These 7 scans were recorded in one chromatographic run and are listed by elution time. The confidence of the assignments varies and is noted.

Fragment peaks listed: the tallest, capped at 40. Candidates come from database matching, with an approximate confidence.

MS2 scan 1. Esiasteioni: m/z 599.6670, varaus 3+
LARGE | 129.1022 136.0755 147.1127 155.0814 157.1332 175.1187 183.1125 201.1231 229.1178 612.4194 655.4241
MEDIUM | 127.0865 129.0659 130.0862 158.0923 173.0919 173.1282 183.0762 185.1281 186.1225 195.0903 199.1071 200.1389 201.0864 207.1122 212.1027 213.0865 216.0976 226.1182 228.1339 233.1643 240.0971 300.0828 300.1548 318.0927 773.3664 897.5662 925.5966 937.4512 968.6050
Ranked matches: {"VEALDDSVANKPVK[+43.0058]IR": 0.35}
Explained peaks:
175.1187: y1
655.4241: y5
897.5662: y7
968.6050: y8
229.1178: b2
300.1548: b3
158.0923: y1-NH3
201.1231: a2
300.0828: DDS-H2O internal
318.0927: DDS internal

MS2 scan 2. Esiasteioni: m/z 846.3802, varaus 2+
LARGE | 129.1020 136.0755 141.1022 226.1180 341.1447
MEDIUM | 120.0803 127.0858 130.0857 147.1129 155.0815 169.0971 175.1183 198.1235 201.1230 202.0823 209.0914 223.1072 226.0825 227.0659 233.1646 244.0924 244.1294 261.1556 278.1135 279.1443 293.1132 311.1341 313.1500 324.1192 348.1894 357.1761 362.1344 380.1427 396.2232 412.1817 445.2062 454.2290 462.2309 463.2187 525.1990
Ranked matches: {"APQDLYESYYNSNK": 0.90}
Molecular formula: C75H106N18O27; Bonds covered: 6 of 13
Explained peaks:
147.1129: y1
261.1556: y2
348.1894: y3
462.2309: y4
169.0971: b2
412.1817: b4
129.1020: y1-H2O
130.0857: y1-NH3
244.1294: y2-NH3
445.2062: y4-NH3
279.1443: b3-H2O
141.1022: a2
198.1235: PQ-CO internal
202.0823: NS internal
226.1180: PQ internal
244.0924: QD internal
278.1135: YN internal
293.1132: YE internal
341.1447: PQD internal
357.1761: QDL internal
362.1344: YES-H2O internal
380.1427: YES internal
454.2290: PQDL internal
136.0755: imm Y

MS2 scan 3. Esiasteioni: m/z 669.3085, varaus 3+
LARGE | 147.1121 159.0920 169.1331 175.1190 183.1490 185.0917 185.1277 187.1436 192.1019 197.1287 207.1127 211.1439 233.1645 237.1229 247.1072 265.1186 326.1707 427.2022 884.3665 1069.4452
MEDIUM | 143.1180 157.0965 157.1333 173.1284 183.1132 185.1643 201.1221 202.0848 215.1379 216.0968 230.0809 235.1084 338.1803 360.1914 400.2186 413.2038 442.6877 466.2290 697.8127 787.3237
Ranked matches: {"YTIFSPLDGQPC[+71.0371]ADHDR": 0.40}
Explained peaks:
175.1190: y1
427.2022: y3
787.3237: y6
884.3665: y7
442.6877: y7++
1069.4452: y9
697.8127: y12++
265.1186: b2
247.1072: b2-H2O
360.1914: b3-H2O
237.1229: a2
326.1707: PLD internal
413.2038: SPLD internal

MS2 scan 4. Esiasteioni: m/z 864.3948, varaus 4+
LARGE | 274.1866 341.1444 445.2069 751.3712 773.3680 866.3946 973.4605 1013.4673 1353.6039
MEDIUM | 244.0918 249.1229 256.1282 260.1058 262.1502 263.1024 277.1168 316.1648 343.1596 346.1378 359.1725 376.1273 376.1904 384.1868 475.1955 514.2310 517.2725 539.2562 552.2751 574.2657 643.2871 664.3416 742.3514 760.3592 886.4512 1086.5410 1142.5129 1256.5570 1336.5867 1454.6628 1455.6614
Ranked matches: {"SVSQC[+57.0215]VVPAFESAFDLN[+0.9840]FTPNEFDSFQDVR with an M+1 precursor": 0.80, "SVSQC[+57.0215]VVPAFESAFDLNFTPNEFDSFQDVR with an M+2 precursor": 0.10}
Explained peaks (first sequence):
274.1866: y2
517.2725: y4
664.3416: y5
751.3712: y6
376.1904: y6++
866.3946: y7
1013.4673: y8
1142.5129: y9
1256.5570: y10
1353.6039: y11
1454.6628: y12
760.3592: b7
1336.5867: y11-NH3
256.1282: b3-H2O
384.1868: b4-H2O
643.2871: b6-H2O
742.3514: b7-H2O
244.0918: NE internal
249.1229: FT internal
260.1058: C[+57.0215]V internal
263.1024: FD internal
277.1168: FE internal
316.1648: PAF internal
341.1444: PNE internal
343.1596: QDV internal
359.1725: C[+57.0215]VV internal
376.1273: SQC[+57.0215] internal
445.2069: PAFE internal
475.1955: VSQC[+57.0215] internal
1455.6614: y12 iso1

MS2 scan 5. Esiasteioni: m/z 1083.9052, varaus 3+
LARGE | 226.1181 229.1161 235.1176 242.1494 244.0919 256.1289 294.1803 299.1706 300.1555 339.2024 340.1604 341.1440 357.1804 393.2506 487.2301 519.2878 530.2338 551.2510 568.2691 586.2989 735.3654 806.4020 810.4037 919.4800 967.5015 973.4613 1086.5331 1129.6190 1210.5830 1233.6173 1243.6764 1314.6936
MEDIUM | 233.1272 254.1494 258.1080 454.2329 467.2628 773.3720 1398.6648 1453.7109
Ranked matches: {"NPQDLLLEAIHSAGFSGALANPLLASESAVSR with an M+1 precursor": 0.90}
Molecular formula: C142H230N40O47; Bonds covered: 9 of 31
Explained peaks:
519.2878: y5
735.3654: y7
806.4020: y8
919.4800: y9
1129.6190: y11
1243.6764: y12
1314.6936: y13
340.1604: b3
568.2691: b5
551.2510: b5-NH3
242.1494: GAL internal
299.1706: LAN internal
341.1440: PQD internal

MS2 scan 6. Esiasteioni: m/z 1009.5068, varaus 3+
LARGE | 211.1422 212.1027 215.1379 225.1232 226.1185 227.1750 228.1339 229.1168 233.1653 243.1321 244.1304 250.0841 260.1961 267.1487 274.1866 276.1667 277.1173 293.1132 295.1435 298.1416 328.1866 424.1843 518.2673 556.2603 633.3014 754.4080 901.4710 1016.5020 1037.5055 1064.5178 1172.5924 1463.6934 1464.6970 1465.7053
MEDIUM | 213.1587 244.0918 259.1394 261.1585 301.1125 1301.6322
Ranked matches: {"TLSSTAQTTIEIDSLYEGVDFYTTITR with an M+1 precursor": 0.90}
Molecular formula: C133H209N31O49; Bonds covered: 8 of 26
Explained peaks:
276.1667: y2
754.4080: y6
901.4710: y7
1016.5020: y8
1172.5924: y10
1301.6322: y11
1464.6970: y12
215.1379: b2
259.1394: y2-NH3
1465.7053: y12 iso1

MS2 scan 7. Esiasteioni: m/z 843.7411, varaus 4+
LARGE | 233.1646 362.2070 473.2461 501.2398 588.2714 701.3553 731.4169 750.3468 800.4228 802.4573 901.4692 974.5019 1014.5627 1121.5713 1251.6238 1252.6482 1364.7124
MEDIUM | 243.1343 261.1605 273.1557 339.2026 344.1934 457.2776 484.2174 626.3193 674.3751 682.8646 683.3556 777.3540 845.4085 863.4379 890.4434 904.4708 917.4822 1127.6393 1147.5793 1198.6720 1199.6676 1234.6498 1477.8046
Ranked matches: {"TIFLPQHIDADLILVVLSGKAILTVLSPNDR": 0.90}
Molecular formula: C155H259N39O44; Bonds covered: 12 of 30; Peptide ends: one end was not made by the enzyme
Explained peaks:
501.2398: y4
588.2714: y5
701.3553: y6
800.4228: y7
901.4692: y8
1014.5627: y9
1127.6393: y10
1198.6720: y11
362.2070: b3
1251.6238: b11
626.3193: b11++
1364.7124: b12
682.8646: b12++
1477.8046: b13
484.2174: y4-NH3
344.1934: b3-H2O
457.2776: b4-H2O
233.1646: IF-CO internal
261.1605: IF internal
273.1557: SGK internal
339.2026: LPQ internal
1199.6676: y11 iso1

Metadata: Digest: trypsin. Fragmentation | HCD.